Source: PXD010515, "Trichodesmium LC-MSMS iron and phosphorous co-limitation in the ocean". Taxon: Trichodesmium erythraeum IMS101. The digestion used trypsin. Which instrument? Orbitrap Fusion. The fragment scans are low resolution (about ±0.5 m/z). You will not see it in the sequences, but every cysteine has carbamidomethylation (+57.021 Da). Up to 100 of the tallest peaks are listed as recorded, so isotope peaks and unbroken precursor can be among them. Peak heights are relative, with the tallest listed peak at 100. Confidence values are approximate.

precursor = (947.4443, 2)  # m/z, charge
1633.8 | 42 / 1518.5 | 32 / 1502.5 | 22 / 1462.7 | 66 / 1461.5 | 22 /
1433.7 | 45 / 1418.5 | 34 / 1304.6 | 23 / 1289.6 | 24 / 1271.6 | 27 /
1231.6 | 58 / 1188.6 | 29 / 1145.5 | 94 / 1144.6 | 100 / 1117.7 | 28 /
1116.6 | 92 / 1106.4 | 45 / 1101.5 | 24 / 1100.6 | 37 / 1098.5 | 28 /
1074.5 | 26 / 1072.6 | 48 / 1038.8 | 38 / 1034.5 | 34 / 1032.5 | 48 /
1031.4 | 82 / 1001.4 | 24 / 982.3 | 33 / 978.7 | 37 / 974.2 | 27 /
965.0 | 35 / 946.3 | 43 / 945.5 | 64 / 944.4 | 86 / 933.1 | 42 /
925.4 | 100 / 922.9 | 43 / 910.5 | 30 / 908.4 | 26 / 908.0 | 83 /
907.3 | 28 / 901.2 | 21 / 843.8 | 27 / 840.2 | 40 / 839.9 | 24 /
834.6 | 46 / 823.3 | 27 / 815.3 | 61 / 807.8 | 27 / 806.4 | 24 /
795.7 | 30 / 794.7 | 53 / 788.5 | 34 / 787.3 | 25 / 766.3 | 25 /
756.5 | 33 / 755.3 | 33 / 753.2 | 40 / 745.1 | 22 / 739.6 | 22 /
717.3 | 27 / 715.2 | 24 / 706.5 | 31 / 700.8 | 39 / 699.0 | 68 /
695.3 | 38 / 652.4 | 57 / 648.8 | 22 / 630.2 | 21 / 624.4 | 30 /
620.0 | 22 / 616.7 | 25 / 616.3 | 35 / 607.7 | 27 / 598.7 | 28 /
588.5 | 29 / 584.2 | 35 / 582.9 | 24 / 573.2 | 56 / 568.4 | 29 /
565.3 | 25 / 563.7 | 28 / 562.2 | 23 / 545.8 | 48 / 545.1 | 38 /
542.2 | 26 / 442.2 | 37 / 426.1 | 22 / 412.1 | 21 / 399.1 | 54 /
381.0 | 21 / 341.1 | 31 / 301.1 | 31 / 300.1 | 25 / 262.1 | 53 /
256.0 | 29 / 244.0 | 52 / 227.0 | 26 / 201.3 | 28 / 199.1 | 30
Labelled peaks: 262.1 -> y2 +QD | 562.2 -> y5 +EGN | 199.1 -> b2 +TP | 442.2 -> b4 +SR | 652.4 -> b6 +PI | 815.3 -> b7 +Y | 944.4 -> b8 +E | 1031.4 -> b9 +S | 1144.6 -> b10 +L | 1231.6 -> b11 +S | 1461.5 -> b13 +TE | 1518.5 -> b14 +G | 787.3 -> a7 | 1304.6 -> a12 | 945.5 -> b8 isotope | 1032.5 -> b9 isotope
Top candidate: TPSRPIYESLSTEGNQD
How sure: 99%
Modified residues: none; Monoisotopic mass: 1892.8752 Da; Share of listed intensity explained: 21%; Backbone bonds with an ion: 12 of 16; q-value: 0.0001; Protein: DNA-directed RNA polymerase subunit beta (rpoB, Q110H1); Taxon: Trichodesmium erythraeum; Neutral mass: 1892.874 Da; Residues whose order the peaks leave open: T1-P2, S3-R4, P5-I6, Q16-D17